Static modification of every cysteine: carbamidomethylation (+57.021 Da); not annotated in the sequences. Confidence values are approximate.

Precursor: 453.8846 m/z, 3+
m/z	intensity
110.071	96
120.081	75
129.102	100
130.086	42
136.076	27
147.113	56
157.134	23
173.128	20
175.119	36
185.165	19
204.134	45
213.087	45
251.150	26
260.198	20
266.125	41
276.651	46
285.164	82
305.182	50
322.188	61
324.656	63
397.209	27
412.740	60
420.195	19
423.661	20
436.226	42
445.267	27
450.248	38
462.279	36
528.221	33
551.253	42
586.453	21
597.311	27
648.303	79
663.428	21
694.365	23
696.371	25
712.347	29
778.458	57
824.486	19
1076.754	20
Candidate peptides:
  ALHQFDPDMTGK (confidence 99%)
Modifications: none
Calculated monoisotopic mass: 1358.6289 Da
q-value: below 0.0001
Protein: Serine/threonine-protein phosphatase (TGME49_251850, S8GAA8)
Fragment annotation:
* 110.071 = immonium H
* 120.081 = immonium F
* 129.102 = y1-H2O
* 130.086 = y1-NH3
* 147.113 = y1
* 157.134 = a2
* 204.134 = y2
* 213.087 = internal DP
* 251.150 = internal LH
* 266.125 = internal HQ
* 305.182 = y3
* 322.188 = b3
* 324.656 = y6^2
* 436.226 = y4
* 450.248 = b4
* 528.221 = internal HQFD
* 551.253 = y5
* 597.311 = b5
* 648.303 = y6
* 712.347 = b6

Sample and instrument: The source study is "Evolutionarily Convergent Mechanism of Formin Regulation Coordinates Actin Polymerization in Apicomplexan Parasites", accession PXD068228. The origin of the sample is Toxoplasma gondii ME49. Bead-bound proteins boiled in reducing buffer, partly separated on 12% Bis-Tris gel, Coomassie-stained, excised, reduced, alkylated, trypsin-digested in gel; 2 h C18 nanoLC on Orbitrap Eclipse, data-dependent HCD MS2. Sample conditions: strain: ME49; extract: in-gel tryptic digest. Enzyme used for proteolysis: trypsin. Acquisition instrument: Orbitrap Eclipse.